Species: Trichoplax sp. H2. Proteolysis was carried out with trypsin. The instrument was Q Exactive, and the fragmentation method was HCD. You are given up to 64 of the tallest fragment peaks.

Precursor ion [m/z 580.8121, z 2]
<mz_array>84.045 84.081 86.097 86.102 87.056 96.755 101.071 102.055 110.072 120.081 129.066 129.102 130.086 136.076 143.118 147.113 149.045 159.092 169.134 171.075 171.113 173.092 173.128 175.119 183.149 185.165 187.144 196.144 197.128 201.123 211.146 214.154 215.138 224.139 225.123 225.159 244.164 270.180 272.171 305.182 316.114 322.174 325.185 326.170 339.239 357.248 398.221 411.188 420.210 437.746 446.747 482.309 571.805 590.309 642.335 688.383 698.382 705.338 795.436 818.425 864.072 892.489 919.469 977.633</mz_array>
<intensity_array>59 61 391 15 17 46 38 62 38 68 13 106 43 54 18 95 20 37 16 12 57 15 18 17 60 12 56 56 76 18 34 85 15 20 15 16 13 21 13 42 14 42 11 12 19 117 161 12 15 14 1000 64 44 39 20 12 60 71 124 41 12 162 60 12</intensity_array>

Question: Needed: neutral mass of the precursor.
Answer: 1159.610 Da, calculated as (m/z − 1.00728) × 2.

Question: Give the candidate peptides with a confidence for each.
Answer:
* QITLDGIDGTK - 99%

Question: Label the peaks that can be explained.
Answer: 84.045 [imm. Q-NH3], 84.081 [imm. K-NH3], 86.097 [imm. L/I], 101.071 [a1], 129.102 [y1-H2O], 130.086 [y1-NH3], 147.113 [y1], 214.154 [a2], 224.139 [b2-H2O], 225.123 [b2-NH3], 305.182 [y3], 325.185 [b3-H2O], 326.170 [b3-NH3], 420.210 [y4], 571.805 [parent-H2O^2+], 590.309 [y6], 705.338 [y7], 818.425 [y8], 919.469 [y9]
Likely also present: IGVPPSEPLPR (2+), giving 171.113 [b2], 175.119 [y1], 270.180 [b3], 272.171 [y2], 482.309 [y4], 698.382 [y6], 795.436 [y7], 892.489 [y8]